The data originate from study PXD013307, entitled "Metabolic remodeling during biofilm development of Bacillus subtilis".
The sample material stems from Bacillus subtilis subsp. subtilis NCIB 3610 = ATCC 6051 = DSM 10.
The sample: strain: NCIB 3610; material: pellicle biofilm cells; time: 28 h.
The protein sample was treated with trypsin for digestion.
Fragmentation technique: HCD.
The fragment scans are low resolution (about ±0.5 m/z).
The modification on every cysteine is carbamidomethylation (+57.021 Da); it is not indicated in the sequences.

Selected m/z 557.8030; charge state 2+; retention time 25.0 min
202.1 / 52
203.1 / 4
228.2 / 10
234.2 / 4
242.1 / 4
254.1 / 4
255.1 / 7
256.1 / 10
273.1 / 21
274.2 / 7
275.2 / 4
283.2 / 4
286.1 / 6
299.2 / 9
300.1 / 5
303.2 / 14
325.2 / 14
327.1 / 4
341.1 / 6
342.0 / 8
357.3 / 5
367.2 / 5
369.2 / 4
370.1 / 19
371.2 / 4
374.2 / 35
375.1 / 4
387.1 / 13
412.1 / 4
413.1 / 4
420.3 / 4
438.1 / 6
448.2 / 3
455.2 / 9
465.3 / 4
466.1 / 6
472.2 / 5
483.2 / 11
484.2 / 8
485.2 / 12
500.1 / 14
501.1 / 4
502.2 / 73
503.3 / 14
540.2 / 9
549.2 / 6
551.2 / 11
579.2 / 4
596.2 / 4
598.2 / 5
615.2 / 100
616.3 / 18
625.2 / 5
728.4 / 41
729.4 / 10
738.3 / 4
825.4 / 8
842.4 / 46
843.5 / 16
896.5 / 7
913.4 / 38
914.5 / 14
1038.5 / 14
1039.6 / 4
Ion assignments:
303.2 y2
374.2 y3
502.2 y4
615.2 y5
728.4 y6
842.4 y7
913.4 y8
202.1 b2
273.1 b3
387.1 b4
500.1 b5
286.1 y2-NH3
485.2 y4-NH3
598.2 y5-NH3
825.4 y7-NH3
896.5 y8-NH3
255.1 b3-H2O
256.1 b3-NH3
369.2 b4-H2O
370.1 b4-NH3
483.2 b5-NH3
371.2 b4-NH3 13C
375.1 y3 13C
501.1 b5 13C
503.3 y4 13C
616.3 y5 13C
729.4 y6 13C
843.5 y7 13C
914.5 y8 13C
Rank 1: SNANLLQAQR - 99%
Molecular formula: C45H79N17O16; Mass error: +2.1 ppm; Share of listed intensity explained: 75%; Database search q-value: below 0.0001; Species: Bacillus subtilis; Neutral mass: 1113.591 Da